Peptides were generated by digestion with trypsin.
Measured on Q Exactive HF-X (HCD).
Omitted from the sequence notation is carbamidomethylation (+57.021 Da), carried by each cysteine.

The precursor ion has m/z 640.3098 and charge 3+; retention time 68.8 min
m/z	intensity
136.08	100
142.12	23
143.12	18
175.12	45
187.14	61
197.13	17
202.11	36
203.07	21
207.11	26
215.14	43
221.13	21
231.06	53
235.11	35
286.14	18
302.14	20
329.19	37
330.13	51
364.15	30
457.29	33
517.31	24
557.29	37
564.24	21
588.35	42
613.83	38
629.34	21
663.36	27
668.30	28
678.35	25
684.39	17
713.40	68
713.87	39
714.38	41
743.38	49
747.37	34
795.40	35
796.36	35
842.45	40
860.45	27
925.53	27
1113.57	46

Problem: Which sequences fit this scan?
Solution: DDVYAEIGDVVNGDKPGR (high, 99%)

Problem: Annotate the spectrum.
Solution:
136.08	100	imm Y
142.12	23	n/a
143.12	18	n/a
175.12	45	y1
187.14	61	n/a
197.13	17	n/a
202.11	36	n/a
203.07	21	a2
207.11	26	internal-YA-28
215.14	43	n/a
221.13	21	n/a
231.06	53	b2
235.11	35	internal-YA
286.14	18	internal-IGD
302.14	20	a3
329.19	37	y3
330.13	51	b3
364.15	30	internal-YAE
457.29	33	y4
517.31	24	n/a
557.29	37	y11^2
564.24	21	n/a
588.35	42	n/a
613.83	38	y12^2
629.34	21	y6
663.36	27	n/a
668.30	28	n/a
678.35	25	y13^2
684.39	17	n/a
713.40	68	n/a
713.87	39	y14^2
714.38	41	n/a
743.38	49	y7
747.37	34	n/a
795.40	35	y15^2
796.36	35	n/a
842.45	40	y8
860.45	27	n/a
925.53	27	n/a
1113.57	46	y11

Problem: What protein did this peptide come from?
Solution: Ornithine cyclodeaminase (OCD, D8LRH6), residues 300 to 317.

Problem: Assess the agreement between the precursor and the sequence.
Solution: m/z (calc) = 640.3096; error = +0.4 ppm.

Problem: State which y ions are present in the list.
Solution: y1, y3, y4, y6, y7, y8, y11, y12, y13, y14 and y15.